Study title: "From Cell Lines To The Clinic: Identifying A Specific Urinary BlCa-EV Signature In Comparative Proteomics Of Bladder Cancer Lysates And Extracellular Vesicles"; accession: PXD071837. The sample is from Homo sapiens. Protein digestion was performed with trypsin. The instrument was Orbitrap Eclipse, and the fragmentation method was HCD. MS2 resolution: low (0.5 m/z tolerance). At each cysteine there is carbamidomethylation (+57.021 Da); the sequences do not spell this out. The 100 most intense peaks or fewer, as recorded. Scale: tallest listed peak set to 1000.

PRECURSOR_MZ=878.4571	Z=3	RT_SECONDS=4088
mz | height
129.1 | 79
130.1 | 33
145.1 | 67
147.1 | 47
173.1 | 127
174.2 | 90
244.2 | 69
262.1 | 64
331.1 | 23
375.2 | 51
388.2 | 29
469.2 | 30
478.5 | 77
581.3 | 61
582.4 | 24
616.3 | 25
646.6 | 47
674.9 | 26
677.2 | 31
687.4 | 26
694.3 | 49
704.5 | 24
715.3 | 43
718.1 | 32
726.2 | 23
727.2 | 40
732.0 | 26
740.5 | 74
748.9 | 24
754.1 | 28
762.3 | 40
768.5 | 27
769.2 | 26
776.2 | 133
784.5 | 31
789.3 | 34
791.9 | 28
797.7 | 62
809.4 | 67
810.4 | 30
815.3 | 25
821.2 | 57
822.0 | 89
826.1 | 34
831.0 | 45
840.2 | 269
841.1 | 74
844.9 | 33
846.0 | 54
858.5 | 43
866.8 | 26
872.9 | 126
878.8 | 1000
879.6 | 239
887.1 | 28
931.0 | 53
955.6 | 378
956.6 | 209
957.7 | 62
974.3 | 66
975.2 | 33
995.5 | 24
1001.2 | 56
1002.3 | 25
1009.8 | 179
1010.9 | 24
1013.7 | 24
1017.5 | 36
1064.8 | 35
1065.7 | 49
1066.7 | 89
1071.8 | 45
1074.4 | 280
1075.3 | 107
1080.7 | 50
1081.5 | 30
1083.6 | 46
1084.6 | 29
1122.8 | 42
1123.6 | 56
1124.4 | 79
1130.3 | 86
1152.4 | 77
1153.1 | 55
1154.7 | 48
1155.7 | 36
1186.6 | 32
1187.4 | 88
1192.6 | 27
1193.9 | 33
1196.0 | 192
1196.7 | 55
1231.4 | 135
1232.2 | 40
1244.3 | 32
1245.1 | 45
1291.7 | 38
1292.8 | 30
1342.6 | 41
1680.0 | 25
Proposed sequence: GACPKSYGFNAARLANLPEEVIQK
Estimated confidence: 85%
Alternative assignments: GACPKSYGFNAARLANPLEEVIQK [5%]
These differ by one swap of neighbours.
PTMs: only the fixed ones | Backbone bonds with an ion: 8 of 23 | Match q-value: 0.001 | Source protein: DNA mismatch repair protein Msh6 (MSH6, P52701) | Protein's organism: Homo sapiens | Measured neutral mass: 2632.349 Da | Stretches of unproven order: G1-S6, Y7-G8, F9-N10, A11-N16, L17-E19, I22-Q23
Matched peaks for the leading candidate: 147.1 y1, 244.2 y4^2+, 388.2 y3, 478.5 y8^2+, 616.3 y5, 732.0 y13-18^2+, 776.2 y14^2+, 821.2 b8, 831.0 b16-18^2+, 840.2 b16^2+, 955.6 y8, 956.6 y8 isotope, 1009.8 b19^2+, 1017.5 y18^2+, 1074.4 b20^2+